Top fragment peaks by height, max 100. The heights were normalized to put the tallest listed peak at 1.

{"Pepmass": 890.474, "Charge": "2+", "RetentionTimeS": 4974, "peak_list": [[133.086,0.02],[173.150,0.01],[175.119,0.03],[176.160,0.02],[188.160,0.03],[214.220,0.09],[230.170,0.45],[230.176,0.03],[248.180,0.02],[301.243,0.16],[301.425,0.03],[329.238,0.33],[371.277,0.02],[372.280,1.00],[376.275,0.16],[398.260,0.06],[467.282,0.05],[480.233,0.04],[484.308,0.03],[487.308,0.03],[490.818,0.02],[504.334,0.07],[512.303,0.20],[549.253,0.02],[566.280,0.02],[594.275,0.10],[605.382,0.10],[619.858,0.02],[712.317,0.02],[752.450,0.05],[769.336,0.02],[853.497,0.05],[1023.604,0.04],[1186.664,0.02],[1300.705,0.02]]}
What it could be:
1) [TMT6plex]-VC[Trioxidation]NYGLTFTQK[TMT6plex] (prob. 0.90)
Chemical formula: C73[13C]8H128N16[15N]2O24S; Calculated monoisotopic mass: 1778.9279 Da; Share of listed intensity explained: 54%; Bond coverage: 9 of 10; Organism: Mus musculus; Residues whose order the peaks leave open: G5-L6
Ions assigned: 376.275 [y1] | 504.334 [y2] | 605.382 [y3] | 752.450 [y4] | 853.497 [y5] | 1023.604 [y7] | 512.303 [y7(2+)] | 1186.664 [y8] | 1300.705 [y9] | 329.238 [b1] | 480.233 [b2] | 594.275 [b3] | 487.308 [y2-17] | 301.243 [a1] | 566.280 [a3] | 230.170 [tag ion]

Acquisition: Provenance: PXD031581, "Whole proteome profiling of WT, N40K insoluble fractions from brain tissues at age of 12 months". The analysed material came from Mus musculus. Conditions of this sample: run type: fraction series; material: hippocampus; time: 12 months of age; extract: RIPA-insoluble fraction (8 M urea, 2% SDS); tmt mix: wild type and N40K transgenic; fraction: 25. Cleaved with trypsin. Peptides were fragmented with HCD and the spectra were recorded on Q Exactive HF.